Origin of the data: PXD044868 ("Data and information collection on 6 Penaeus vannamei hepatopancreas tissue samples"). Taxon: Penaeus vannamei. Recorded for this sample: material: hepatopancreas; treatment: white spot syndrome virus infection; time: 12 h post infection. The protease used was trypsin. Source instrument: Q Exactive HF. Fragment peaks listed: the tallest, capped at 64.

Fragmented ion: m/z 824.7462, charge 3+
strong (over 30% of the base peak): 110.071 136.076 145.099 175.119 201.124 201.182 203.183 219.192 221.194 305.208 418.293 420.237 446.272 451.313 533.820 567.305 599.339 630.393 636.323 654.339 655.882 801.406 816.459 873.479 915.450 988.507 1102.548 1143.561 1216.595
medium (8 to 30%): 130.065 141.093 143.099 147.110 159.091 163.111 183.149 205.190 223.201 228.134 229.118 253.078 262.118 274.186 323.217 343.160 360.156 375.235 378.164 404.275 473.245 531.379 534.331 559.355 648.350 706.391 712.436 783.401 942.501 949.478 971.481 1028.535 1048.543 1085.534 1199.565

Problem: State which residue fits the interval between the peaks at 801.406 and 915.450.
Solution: Difference 114.044, in line with asparagine (N) (residue mass 114.043).

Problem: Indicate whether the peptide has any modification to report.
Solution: Yes. The peptide carries the following: an iTRAQ 8-plex tag on the N-terminus and deamidation on N11.

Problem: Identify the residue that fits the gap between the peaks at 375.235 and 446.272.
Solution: The interval measures 71.037 and matches alanine (A), residue mass 71.037.

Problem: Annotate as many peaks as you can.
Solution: 175.119 y1, 274.186 y2, 375.235 y3, 446.272 y4, 559.355 y5, 630.393 y6, 816.459 y8, 873.479 y9, 988.507 y10, 1102.548 y11, 1216.595 y12, 420.237 b1, 567.305 b2, 654.339 b3, 801.406 b4, 915.450 b5, 1028.535 b6, 1143.561 b7, 971.481 y10-NH3, 1199.565 y12-NH3, 636.323 b3-H2O, 783.401 b4-H2O, 201.124 TV internal, 228.134 NI internal, 229.118 ID internal, 262.118 FN internal, 343.160 NID internal

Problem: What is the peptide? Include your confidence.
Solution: [iTRAQ8plex]-DFSFNIDINNN[Deamidated]GGEALATVR - secure

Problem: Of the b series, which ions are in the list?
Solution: b1, b2, b3, b4, b5, b6 and b7.

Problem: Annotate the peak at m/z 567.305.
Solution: m/z 567.305: b2, the first 2 residues (DF), charge 1+.

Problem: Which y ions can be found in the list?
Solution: y1, y2, y3, y4, y5, y6, y8, y9, y10, y11 and y12.

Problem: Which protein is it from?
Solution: Hemocyanin subunit L2 (A0A059TFW7), residues 482 to 501; the same sequence is also encoded elsewhere (other genes: 1).